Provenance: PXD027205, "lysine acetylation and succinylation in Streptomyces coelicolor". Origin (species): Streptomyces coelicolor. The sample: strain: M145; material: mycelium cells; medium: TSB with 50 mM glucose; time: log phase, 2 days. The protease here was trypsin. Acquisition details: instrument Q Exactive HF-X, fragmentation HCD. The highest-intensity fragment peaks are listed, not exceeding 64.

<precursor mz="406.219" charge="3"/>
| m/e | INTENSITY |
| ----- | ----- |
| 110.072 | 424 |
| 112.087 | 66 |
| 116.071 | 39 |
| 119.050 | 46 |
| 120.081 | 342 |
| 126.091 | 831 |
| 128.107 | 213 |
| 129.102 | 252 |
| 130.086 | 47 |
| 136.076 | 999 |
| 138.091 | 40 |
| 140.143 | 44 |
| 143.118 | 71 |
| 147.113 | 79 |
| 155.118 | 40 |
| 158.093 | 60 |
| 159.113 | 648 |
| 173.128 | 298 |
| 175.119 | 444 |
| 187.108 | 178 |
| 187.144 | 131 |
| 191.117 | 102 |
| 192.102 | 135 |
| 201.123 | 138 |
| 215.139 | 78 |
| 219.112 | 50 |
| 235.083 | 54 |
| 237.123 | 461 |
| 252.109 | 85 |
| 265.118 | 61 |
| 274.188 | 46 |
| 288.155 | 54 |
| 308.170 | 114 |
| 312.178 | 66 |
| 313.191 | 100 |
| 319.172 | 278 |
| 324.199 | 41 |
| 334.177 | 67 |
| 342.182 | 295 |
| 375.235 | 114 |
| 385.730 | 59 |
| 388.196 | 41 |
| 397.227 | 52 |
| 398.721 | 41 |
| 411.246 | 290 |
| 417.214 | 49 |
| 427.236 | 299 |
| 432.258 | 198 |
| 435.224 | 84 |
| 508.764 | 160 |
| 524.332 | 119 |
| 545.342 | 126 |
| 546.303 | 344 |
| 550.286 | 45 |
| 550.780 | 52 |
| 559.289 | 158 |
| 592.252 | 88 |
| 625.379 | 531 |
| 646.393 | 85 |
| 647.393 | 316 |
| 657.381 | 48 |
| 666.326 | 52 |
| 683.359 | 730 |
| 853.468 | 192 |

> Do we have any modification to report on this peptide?
Yes. Present: acetylation on K4.

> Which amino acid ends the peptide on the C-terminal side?
Arginine [R].

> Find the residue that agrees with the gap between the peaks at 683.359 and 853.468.
The gap amounts to 170.109; the matching residue is lysine (K) with acetylation at residue mass 170.106.

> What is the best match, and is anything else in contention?
VTYK[+42.0106]HNIGSR
Certainty: 99%
Alternative assignments: none

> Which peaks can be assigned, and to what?
- y1+, 175.119
- y3+, 319.172
- y4+, 432.258
- y5+, 546.303
- y6+, 683.359
- y6++, 342.182
- y7+, 853.468
- y7++, 427.236
- y8++, 508.764
- y9++, 559.289
- b2+, 201.123
- y1-NH3+, 158.093
- y6-NH3+, 666.326
- y9-H2O++, 550.286
- y9-NH3++, 550.780
- a2+, 173.128
- internal TY-CO, 237.123
- internal HN, 252.109
- internal TY, 265.118
- internal K[+42.0106]H, 308.170
- internal YK[+42.0106], 334.177
- internal TYK[+42.0106]-H2O, 417.214
- internal TYK[+42.0106], 435.224
- imm. H, 110.072
- imm. R-NH3, 112.087
- imm. K(ac)-NH3, 126.091
- imm. Y, 136.076
- imm. K(ac), 143.118

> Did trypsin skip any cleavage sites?
None present.